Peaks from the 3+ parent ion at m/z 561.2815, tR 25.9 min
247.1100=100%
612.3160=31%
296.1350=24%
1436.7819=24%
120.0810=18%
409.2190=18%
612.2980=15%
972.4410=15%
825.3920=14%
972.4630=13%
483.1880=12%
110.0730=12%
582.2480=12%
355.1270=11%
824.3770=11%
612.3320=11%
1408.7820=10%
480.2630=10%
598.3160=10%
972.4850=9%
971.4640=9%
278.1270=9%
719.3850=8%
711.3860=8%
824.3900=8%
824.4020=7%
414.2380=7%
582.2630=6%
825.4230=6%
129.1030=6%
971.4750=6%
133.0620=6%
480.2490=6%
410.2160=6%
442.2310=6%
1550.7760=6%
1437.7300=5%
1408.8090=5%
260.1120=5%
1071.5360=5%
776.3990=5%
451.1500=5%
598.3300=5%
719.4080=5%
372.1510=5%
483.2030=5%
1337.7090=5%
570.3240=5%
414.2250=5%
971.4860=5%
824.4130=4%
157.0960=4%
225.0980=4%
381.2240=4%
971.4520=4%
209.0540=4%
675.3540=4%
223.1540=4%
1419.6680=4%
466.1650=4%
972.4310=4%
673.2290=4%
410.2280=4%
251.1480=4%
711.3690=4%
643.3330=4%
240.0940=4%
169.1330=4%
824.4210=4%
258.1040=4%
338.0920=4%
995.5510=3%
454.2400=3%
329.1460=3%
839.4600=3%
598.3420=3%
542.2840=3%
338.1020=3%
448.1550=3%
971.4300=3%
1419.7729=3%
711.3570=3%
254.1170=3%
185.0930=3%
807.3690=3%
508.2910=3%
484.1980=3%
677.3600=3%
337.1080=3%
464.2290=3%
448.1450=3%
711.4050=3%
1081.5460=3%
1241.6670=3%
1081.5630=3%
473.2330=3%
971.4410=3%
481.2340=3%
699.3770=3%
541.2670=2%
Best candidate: [Gln->pyro-Glu]-QNEQVKNFVASHIAN [0.99]
Modifications: cyclisation to pyroglutamate on the N-terminus
Molecular formula: C73H112N22O24
Mass error: +0.4 ppm
Matched intensity: 32%
Bond coverage: 10 of 14
Source protein: Apolipoprotein B-100 (APOB, P04114)
Stretches of unproven order: Q1-E3, H12-A14
Ion assignments: imm. H (110.0730) | imm. F (120.0810) | y1 (133.0620) | b2-NH3 (209.0540) | internal-ASH-H2O (278.1270) | internal-ASH (296.1350) | b3-H2O (337.1080) | b3-NH3 (338.1020) | b3 (355.1270) | internal-NEQ (372.1510) | internal-ASHI (409.2190) | internal-ASHI isotope (410.2160) | internal-ASHI isotope (410.2280) | y4 (454.2400) | b4-NH3 (466.1650) | b4 (483.1880) | b4 isotope (484.1980) | y5 (541.2670) | y10-NH3++ (542.2840) | b5 (582.2480) | y6 (612.3160) | y7 (711.3860) | b7-NH3 (807.3690) | b7 (824.3900) | b8 (971.4640) | y9 (972.4850)

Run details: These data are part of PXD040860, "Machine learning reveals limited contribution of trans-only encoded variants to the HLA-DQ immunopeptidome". Species: Homo sapiens. Sample details: run type: fraction series; strain: IHW09100; material: HLA-homozygous B lymphoblastoid cells; medium: RPMI with 15% fetal bovine serum and sodium pyruvate; extract: HLA-DQ-bound peptides (SPVL3 antibody affinity eluate); fraction: RP-HPLC fraction 22. There was no protease digestion in this experiment. These spectra were measured on TripleTOF 5600.